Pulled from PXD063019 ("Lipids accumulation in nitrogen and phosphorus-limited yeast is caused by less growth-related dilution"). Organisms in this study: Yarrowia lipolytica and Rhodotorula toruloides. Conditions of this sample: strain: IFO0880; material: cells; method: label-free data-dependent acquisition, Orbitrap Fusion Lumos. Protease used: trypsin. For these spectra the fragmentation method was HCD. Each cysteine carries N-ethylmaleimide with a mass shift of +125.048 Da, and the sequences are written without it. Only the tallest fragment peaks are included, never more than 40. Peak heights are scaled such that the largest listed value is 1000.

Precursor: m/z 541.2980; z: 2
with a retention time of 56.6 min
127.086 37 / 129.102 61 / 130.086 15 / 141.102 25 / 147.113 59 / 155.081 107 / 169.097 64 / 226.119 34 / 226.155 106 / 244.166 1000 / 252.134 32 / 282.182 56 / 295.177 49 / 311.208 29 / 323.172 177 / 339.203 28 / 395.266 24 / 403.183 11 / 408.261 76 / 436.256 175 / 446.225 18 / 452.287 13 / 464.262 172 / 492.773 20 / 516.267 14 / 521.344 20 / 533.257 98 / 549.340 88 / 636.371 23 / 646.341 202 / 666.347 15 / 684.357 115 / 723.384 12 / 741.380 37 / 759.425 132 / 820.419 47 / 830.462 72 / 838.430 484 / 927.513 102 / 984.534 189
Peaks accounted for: y1 +K 147.11 | y2 +P 244.17 | y4 +SD 446.23 | y5 +S 533.26 | y6 +I 646.34 | y7 +I 759.43 | y8 +A 830.46 | y9 +P 927.51 | y9(2+) 464.26 | y10 +G 984.53 | y10(2+) 492.77 | b2 +PG 155.08 | b3 +P 252.13 | b4 +A 323.17 | b5 +I 436.26 | b6 +I 549.34 | b7 +S 636.37 | b9 +SD 838.43 | y1-H2O 129.10 | y1-NH3 130.09 | y2-H2O 226.16 | b9-H2O 820.42 | a2 127.09 | a4 295.18 | a5 408.26 | a6 521.34 | internal PA-CO 141.10 | internal PA 169.10 | internal GPA 226.12 | internal PAI 282.18 | internal GPAI 339.20 | internal PAII 395.27 | internal ISSD 403.18
Sequence: PGPAIISSDPK (99%)
Calculated mass: 1080.5815 Da
Error: -0.1 ppm
Matched intensity: 94%
Termini: one end was not made by the enzyme
Stretches of unproven order: S8-D9